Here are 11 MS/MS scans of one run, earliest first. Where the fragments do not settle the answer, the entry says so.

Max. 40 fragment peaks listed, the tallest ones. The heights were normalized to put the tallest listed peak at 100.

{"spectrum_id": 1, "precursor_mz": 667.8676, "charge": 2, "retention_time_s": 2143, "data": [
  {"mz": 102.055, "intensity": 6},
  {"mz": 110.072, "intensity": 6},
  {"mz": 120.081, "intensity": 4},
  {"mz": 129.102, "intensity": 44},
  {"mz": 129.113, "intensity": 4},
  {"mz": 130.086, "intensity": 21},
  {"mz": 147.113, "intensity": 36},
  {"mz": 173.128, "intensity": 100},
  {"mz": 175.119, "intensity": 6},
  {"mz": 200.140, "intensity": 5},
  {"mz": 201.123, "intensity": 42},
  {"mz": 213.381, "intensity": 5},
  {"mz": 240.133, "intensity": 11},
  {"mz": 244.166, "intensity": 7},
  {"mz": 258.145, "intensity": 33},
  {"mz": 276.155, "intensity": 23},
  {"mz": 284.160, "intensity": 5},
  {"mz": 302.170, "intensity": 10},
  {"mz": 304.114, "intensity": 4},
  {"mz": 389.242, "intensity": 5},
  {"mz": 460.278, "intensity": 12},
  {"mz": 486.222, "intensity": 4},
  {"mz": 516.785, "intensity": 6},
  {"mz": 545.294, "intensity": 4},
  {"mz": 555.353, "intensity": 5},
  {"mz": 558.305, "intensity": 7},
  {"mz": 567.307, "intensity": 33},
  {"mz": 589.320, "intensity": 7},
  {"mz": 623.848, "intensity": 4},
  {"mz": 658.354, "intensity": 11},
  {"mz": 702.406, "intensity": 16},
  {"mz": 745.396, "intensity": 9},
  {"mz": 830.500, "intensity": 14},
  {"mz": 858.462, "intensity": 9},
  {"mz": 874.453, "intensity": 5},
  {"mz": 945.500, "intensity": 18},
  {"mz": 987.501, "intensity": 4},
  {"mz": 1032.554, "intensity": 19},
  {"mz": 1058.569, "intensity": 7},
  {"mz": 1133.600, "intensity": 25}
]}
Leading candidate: SLTSDKLEAIEK isolated at M+1
How sure: 0.99
Bonds covered: 10 of 11 | Stretches of unproven order: S4-D5
Peaks accounted for:
mz,ion
173.128,a(2)
129.102,y(1)-18
201.123,b(2)
147.113,y(1)
258.145,y(2)-18
567.307,y(10)^2+
1133.600,y(10)
276.155,y(2)
130.086,y(1)-17
1032.554,y(9)
945.500,b(9)
702.406,y(6)
830.500,y(7)
460.278,y(4)
658.354,prec-18^2+
302.170,b(3)
745.396,b(7)
589.320,y(5)
1058.569,b(10)
558.305,y(10)-18^2+
102.055,imm. E
516.785,y(9)^2+
284.160,b(3)-18
874.453,b(8)
389.242,y(3)
304.114,int(TSD)
623.848,y(11)^2+
486.222,b(5)-18

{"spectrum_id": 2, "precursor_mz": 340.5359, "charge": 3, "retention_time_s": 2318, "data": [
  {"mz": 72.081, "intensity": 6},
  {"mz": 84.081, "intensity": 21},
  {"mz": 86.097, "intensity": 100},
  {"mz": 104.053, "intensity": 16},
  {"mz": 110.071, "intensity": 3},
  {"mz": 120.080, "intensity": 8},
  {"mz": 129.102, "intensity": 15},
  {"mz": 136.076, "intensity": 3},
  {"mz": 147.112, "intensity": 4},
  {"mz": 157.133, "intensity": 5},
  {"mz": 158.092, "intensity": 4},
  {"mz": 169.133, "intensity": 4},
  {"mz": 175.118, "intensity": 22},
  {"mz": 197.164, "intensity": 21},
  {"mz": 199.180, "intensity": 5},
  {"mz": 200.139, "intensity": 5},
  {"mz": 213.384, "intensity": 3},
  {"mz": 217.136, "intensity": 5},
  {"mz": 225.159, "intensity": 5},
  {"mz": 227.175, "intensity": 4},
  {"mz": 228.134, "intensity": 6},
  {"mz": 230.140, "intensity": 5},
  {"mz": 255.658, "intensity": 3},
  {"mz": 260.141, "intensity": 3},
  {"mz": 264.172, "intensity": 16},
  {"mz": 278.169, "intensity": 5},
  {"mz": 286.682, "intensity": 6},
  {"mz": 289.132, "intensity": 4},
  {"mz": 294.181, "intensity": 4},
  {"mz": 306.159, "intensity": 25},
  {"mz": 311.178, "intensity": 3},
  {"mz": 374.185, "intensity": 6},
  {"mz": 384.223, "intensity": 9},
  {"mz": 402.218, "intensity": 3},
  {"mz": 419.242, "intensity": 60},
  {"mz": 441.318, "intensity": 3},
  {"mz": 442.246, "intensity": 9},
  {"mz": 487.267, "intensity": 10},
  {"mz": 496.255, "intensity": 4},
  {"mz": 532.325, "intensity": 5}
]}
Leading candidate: MKNLLLMR isolated at M+1
How sure: 0.99
Bonds covered: 6 of 7 | Stretches of unproven order: M1-K2
Peaks accounted for:
mz,ion
86.097,imm. L/I
419.242,y(3)
306.159,y(2)
175.118,y(1)
84.081,imm. K-17
104.053,imm. M
487.267,b(4)
228.134,int(NL)
374.185,b(3)
200.139,int(NL-28)
532.325,y(4)
199.180,int(LL-28)
289.132,y(2)-17
227.175,int(LL)
158.092,y(1)-17
402.218,y(3)-17
260.141,b(2)

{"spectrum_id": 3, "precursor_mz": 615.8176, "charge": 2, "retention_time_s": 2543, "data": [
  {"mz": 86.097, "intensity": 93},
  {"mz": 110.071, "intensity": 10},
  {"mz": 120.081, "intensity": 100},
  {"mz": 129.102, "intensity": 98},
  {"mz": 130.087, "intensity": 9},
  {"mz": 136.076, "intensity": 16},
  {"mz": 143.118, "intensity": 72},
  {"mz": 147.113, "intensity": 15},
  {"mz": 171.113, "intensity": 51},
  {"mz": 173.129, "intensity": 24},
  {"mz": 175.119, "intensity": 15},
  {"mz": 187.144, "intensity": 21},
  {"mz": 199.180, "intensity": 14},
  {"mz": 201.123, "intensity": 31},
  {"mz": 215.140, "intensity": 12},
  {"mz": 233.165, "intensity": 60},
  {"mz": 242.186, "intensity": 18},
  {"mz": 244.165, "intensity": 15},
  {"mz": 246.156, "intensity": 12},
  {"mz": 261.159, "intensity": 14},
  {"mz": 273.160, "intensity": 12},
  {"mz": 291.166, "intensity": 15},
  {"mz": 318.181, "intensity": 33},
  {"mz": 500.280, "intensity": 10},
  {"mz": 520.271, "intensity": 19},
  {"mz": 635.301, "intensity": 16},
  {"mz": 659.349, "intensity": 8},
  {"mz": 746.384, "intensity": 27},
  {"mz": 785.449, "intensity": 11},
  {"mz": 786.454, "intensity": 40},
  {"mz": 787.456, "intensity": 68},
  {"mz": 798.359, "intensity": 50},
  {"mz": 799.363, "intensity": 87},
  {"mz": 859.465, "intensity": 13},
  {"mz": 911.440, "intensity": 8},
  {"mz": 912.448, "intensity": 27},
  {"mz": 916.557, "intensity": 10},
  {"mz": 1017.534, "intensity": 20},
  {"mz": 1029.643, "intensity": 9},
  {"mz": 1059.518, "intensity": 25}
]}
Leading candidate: AVFIYDTQSGK isolated at M+2
How sure: 0.99
Bonds covered: 7 of 10 | Stretches of unproven order: A1-V2, T7-Q8, S9-G10
Peaks accounted for:
mz,ion
120.081,imm. F
129.102,y(1)-18
86.097,imm. L/I
799.363,y(7) iso1
143.118,a(2)
233.165,int(FI-28)
171.113,b(2)
798.359,y(7)
318.181,b(3)
912.448,y(8) iso1
520.271,y(5)
635.301,y(6)
136.076,imm. Y
291.166,y(3)
147.113,y(1)
261.159,int(FI)
130.087,y(1)-17
911.440,y(8)

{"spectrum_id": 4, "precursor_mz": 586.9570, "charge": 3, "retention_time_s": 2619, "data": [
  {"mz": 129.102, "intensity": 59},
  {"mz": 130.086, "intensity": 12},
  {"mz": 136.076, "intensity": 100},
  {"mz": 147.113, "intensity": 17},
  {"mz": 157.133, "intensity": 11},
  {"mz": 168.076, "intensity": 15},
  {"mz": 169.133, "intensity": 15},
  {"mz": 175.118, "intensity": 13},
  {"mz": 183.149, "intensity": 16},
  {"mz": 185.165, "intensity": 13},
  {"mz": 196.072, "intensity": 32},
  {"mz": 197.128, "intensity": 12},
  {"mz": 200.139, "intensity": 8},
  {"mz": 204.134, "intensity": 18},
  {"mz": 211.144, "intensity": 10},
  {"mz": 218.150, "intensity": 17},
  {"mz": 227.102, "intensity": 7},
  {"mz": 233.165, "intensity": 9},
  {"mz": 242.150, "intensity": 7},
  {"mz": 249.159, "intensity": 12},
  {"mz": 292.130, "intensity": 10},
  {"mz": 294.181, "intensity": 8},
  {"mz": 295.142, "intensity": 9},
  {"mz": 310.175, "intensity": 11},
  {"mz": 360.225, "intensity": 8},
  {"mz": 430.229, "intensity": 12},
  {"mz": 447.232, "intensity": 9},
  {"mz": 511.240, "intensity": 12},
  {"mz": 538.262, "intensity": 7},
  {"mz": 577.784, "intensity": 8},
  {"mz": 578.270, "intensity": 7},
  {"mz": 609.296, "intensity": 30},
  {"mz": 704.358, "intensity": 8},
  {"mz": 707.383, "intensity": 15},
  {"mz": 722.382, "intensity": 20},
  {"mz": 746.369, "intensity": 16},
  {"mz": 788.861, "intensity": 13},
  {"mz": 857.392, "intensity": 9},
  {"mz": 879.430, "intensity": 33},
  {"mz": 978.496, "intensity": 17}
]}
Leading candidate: HIDTAAIYQNE[+14.0157]EGVGK
How sure: 0.20
Could also be: HIDTAAIYQNEE[+14.0157]GVGK 0.20
These differ only in where the modification sits.
Peaks accounted for, taking the likeliest candidate:
mz,ion
136.076,imm. Y
129.102,y(1)-18
609.296,b(6)
722.382,b(7)
204.134,y(2)
147.113,y(1)
746.369,y(7)
130.086,y(1)-17
857.392,y(8)-17
360.225,y(4)
538.262,b(5)

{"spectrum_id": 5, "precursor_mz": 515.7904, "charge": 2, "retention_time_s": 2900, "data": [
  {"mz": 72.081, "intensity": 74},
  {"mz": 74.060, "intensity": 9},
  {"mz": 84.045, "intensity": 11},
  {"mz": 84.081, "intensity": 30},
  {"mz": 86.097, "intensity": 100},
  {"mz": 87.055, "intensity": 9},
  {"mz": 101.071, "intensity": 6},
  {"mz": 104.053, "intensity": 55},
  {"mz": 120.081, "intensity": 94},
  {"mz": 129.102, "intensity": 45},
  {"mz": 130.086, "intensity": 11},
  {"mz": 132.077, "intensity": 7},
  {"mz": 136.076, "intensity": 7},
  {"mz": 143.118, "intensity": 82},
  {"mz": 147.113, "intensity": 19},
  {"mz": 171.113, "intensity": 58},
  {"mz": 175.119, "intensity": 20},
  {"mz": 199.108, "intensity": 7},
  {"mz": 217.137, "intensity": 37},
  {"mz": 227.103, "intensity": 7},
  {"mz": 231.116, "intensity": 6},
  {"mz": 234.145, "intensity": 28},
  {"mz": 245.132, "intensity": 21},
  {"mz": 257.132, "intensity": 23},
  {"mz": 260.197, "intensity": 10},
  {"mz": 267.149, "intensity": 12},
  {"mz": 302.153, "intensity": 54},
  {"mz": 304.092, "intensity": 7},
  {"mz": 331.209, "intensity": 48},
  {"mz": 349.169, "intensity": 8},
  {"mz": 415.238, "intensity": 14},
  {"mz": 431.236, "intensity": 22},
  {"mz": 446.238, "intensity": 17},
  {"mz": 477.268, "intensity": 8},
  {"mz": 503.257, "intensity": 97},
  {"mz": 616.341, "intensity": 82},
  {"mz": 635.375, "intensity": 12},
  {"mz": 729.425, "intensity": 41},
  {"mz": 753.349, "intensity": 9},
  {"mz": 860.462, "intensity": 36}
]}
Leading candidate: AVMLIGN[+0.9840]GVR
How sure: 0.99
Mass error: +2.1 ppm | Bonds covered: 7 of 9 | Stretches of unproven order: A1-V2, G8-V9
Peaks accounted for:
mz,ion
86.097,imm. L/I
503.257,y(5)
143.118,a(2)
616.341,y(6)
72.081,imm. V
171.113,b(2)
104.053,imm. M
302.153,b(3)
331.209,y(3)
729.425,y(7)
217.137,int(ML-28)
860.462,y(8)
245.132,int(ML)
175.119,y(1)
446.238,y(4)
415.238,b(4)
231.116,int(VM)

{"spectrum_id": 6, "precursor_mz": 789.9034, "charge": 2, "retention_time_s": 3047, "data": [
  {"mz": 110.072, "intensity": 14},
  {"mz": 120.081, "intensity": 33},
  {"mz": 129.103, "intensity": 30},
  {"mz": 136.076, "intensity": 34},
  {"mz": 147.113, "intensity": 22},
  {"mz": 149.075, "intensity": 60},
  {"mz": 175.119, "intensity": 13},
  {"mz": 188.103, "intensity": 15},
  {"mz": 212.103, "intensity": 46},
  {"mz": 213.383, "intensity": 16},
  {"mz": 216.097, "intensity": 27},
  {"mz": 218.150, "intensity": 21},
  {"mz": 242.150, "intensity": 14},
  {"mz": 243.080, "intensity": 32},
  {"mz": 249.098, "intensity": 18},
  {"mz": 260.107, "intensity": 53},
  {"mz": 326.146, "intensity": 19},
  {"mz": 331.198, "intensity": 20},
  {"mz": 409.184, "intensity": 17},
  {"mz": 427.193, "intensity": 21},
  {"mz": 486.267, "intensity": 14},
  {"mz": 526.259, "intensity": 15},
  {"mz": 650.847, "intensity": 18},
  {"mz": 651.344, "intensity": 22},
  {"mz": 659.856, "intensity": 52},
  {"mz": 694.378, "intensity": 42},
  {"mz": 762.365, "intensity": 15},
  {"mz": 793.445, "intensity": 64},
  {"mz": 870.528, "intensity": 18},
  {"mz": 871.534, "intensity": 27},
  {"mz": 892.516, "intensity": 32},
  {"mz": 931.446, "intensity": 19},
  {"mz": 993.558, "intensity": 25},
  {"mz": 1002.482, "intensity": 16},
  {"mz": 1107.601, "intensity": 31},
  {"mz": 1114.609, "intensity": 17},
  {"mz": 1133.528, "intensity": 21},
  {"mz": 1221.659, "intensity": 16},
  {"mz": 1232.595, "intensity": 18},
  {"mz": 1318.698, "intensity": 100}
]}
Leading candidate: MQPNNTVVSFELAK isolated at M+1
How sure: 0.99
Bonds covered: 9 of 13 | Stretches of unproven order: M1-Q2, S9-L12
Peaks accounted for:
mz,ion
1318.698,y(12)
793.445,y(7)
260.107,b(2)
659.856,y(12)^2+
212.103,int(PN)
694.378,y(6)
120.081,imm. F
243.080,b(2)-17
892.516,y(8)
1107.601,y(10)
129.103,y(1)-18
216.097,int(NT)
993.558,y(9)
147.113,y(1)
651.344,y(12)-17^2+
427.193,int(PNNT)
218.150,y(2)
326.146,int(PNN)
650.847,y(12)-18^2+
1221.659,y(11)
188.103,int(NT-28)
526.259,int(PNNTV)

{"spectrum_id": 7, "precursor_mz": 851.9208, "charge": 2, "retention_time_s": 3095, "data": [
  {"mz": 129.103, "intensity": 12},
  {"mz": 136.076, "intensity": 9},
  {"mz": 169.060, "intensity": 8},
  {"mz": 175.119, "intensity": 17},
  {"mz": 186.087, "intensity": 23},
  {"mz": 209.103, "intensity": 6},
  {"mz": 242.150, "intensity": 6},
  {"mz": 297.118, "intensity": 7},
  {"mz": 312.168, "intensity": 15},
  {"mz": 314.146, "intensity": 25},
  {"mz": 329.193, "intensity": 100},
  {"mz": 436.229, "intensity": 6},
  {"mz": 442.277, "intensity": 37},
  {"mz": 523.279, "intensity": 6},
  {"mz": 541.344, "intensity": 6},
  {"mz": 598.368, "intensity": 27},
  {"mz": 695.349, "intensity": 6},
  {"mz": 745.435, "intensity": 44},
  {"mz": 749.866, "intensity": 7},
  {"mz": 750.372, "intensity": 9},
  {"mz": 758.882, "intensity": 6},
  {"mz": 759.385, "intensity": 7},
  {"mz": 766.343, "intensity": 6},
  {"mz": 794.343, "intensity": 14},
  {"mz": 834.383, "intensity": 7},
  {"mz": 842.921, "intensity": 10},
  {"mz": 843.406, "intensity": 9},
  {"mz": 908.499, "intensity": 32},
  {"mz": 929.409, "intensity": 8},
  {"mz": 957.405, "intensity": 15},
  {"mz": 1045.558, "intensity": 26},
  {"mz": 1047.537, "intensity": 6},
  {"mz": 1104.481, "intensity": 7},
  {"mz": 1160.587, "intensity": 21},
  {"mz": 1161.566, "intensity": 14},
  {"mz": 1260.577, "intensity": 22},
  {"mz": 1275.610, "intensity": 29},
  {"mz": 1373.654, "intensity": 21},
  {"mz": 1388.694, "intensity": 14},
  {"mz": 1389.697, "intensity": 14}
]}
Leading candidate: GQQLDDHYFGVIPGR isolated at M+1
How sure: 0.99
Bonds covered: 12 of 14 | Stretches of unproven order: G1-Q2, P13-G14
Peaks accounted for:
mz,ion
329.193,y(3)
745.435,y(7)
442.277,y(4)
908.499,y(8)
1275.610,y(11)
598.368,y(6)
1045.558,y(9)
314.146,b(3)
186.087,b(2)
1373.654,b(12)
1160.587,y(10)
175.119,y(1)
957.405,b(8)
312.168,y(3)-17
1389.697,y(12) iso1
1388.694,y(12)
794.343,b(7)
750.372,y(13)-17^2+
136.076,imm. Y
169.060,b(2)-17
929.409,a(8)
759.385,y(13)^2+ iso1
1104.481,b(9)
297.118,b(3)-17
523.279,y(9)^2+
242.150,int(QL)
541.344,y(5)
758.882,y(13)^2+

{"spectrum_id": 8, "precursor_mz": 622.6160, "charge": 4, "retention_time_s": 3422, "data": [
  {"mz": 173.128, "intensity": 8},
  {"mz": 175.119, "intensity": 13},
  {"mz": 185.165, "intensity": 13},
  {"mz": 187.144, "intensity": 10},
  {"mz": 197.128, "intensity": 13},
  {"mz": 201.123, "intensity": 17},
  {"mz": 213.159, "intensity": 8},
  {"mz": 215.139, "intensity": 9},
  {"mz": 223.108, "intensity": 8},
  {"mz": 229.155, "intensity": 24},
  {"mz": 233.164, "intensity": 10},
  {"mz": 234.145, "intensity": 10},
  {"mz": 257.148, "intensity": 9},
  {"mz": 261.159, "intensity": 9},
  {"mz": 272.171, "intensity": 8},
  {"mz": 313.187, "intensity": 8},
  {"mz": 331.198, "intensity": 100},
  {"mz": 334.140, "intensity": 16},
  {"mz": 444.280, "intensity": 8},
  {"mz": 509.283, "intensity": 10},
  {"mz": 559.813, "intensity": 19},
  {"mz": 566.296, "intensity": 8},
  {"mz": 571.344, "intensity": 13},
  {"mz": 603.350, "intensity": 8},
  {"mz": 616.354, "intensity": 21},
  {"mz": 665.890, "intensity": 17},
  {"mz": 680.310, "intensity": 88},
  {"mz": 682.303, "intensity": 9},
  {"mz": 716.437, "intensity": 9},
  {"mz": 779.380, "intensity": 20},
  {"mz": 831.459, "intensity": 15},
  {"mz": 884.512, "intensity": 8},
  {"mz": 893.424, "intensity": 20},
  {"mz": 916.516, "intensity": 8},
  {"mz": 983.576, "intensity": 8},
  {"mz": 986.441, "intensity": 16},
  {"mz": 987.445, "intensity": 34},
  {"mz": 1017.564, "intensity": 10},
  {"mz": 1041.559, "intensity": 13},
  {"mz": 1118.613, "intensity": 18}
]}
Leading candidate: KLETVIGNADIVITTTGNKDIIR isolated at M+3
How sure: 0.90
Bonds covered: 8 of 22 | Stretches of unproven order: K1-V5, I6-D10, T16-I22
Peaks accounted for:
mz,ion
616.354,y(11)^2+
559.813,y(10)^2+
1118.613,y(10)
665.890,y(12)^2+
571.344,b(5)
1041.559,b(10)
175.119,y(1)
1017.564,y(9)
509.283,y(9)^2+
916.516,y(8)

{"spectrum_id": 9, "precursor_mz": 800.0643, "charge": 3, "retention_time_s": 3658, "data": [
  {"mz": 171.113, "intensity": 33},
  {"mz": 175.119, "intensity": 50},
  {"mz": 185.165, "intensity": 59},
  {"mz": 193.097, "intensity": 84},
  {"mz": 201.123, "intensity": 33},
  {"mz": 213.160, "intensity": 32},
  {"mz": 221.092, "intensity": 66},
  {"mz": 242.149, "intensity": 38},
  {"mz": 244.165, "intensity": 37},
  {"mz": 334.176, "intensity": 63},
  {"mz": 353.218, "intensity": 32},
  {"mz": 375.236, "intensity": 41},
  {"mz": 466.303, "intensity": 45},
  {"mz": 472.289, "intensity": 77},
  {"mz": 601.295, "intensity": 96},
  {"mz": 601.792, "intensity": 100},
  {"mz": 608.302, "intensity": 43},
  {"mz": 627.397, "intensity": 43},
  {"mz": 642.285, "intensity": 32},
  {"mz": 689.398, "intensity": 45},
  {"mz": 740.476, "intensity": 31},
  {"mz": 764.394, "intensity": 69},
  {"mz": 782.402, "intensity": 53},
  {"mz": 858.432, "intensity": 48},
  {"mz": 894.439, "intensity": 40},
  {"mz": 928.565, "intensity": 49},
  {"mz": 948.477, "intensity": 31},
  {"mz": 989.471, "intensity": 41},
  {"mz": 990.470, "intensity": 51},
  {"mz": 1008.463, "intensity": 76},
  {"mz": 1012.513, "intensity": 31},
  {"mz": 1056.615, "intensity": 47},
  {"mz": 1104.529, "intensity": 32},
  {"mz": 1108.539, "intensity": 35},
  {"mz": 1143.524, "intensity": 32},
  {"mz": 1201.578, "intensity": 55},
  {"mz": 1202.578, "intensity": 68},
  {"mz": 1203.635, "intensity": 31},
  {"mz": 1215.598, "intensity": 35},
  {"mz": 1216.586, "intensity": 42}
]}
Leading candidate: KSSNDNLVMLGEVDEYEPLSR isolated at M+3
How sure: 0.90
Bonds covered: 7 of 20 | Stretches of unproven order: K1-V8, L10-V13, D14-E15, Y16-E17, L19-S20
Peaks accounted for:
mz,ion
472.289,y(4)
1008.463,y(8)
764.394,y(6)
990.470,b(9) iso1
175.119,y(1)
858.432,b(8)
375.236,y(3)
989.471,b(9)

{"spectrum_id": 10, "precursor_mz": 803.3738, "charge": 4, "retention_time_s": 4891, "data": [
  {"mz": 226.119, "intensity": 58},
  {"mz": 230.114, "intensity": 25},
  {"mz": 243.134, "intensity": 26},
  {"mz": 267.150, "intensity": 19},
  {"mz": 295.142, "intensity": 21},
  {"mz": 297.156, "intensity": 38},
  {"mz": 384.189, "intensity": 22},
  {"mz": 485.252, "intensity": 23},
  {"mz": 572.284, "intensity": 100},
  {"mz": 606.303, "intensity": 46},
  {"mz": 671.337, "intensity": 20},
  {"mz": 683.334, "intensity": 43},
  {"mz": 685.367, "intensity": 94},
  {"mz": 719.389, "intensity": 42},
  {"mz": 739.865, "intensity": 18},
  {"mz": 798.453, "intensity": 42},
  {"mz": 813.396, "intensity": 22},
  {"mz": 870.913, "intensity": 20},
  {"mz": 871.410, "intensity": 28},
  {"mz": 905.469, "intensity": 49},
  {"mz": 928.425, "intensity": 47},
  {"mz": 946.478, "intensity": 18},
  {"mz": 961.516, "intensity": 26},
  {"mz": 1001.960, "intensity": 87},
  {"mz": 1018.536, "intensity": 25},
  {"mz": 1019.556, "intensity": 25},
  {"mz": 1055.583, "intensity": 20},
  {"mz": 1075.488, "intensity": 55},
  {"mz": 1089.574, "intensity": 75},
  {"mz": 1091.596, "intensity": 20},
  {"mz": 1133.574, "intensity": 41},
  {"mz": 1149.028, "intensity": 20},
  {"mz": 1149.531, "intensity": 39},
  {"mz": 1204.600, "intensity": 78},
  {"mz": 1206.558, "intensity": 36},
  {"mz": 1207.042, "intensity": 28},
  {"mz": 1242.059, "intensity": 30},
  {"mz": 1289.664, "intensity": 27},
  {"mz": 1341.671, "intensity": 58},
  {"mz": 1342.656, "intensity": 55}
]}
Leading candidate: AASPQASIADFFFDDFHHN[+0.9840]GAYLLSYFR isolated at M+2
How sure: 0.90
Bonds covered: 17 of 27 | Stretches of unproven order: A1-S3, P4-I8, A9-D10, G20-A21, Y26-R28
Peaks accounted for:
mz,ion
572.284,y(4)
685.367,y(5)
1001.960,y(16)^2+
1204.600,y(10)
1089.574,y(9)
226.119,int(PQ)
1341.671,y(11)
1075.488,y(17)^2+
928.425,y(15)^2+
798.453,y(6)
1149.531,y(18)^2+ iso1
297.156,int(PQA)
1242.059,y(20)^2+
871.410,y(14)^2+ iso1
961.516,y(7)
230.114,b(3)
485.252,y(3)
813.396,y(13)^2+
384.189,int(ASPQ)
295.142,int(FF)
671.337,y(11)^2+
870.913,y(14)^2+
1149.028,y(18)^2+
267.150,int(FF-28)
739.865,y(12)^2+

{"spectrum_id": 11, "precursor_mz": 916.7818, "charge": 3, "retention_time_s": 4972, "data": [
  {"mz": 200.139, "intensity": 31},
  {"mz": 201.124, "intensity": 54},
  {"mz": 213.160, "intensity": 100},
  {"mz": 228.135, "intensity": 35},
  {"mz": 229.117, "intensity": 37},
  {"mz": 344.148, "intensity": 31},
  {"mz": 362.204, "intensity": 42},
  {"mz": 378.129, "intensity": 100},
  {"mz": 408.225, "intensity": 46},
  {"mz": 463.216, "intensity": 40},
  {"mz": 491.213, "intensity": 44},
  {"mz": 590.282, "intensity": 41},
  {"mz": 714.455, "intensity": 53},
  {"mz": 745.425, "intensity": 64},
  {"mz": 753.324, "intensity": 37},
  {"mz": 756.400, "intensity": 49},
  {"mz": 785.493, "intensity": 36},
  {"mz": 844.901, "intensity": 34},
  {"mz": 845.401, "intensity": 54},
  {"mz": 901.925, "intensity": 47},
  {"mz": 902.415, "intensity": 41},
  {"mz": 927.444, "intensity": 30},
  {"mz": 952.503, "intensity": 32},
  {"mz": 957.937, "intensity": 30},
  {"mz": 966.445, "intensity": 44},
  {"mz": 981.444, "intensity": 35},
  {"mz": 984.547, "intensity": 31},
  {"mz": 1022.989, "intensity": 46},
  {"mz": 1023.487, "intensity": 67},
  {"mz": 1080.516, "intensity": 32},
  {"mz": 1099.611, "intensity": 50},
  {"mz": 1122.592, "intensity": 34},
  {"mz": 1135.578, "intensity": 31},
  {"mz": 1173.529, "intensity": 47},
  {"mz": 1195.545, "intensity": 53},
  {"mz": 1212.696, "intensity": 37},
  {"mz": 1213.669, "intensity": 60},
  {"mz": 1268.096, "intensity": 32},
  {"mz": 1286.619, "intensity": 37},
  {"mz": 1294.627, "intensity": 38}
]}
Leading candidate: VIFDDIIENGPFTLMDKFEDNFK isolated at M+1
How sure: 0.90
Bonds covered: 9 of 22 | Stretches of unproven order: V1-I2, F3-D5, G10-T13, M15-D20, N21-K23
Peaks accounted for:
mz,ion
213.160,b(2)
378.129,int(FDD)
1023.487,y(17)^2+ iso1
845.401,y(14)^2+ iso1
1173.529,y(9)
901.925,y(15)^2+
408.225,y(3)
1022.989,y(17)^2+
491.213,int(IFDD)
966.445,y(16)^2+
590.282,b(5)
1286.619,y(10)
844.901,y(14)^2+
1268.096,y(21)^2+
344.148,int(DDI)
957.937,y(16)-17^2+

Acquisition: Species: Maribacter sp. MAR_2009_72. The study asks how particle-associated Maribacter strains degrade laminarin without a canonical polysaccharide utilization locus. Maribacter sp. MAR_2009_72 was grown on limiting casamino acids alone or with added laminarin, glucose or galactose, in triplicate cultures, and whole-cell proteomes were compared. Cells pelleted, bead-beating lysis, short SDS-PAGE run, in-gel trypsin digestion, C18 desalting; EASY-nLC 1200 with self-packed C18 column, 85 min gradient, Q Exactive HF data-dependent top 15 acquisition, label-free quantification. Recorded for this sample: strain: MAR_2009_72 (DSM 29384); material: cells; medium: HaHa_100V with 0.3 g/L casamino acids; treatment: galactose; dose: 2 g/L; time: harvest at OD600 0.25. The peptides come from proteins digested with trypsin. Acquisition details: instrument Q Exactive HF, fragmentation HCD.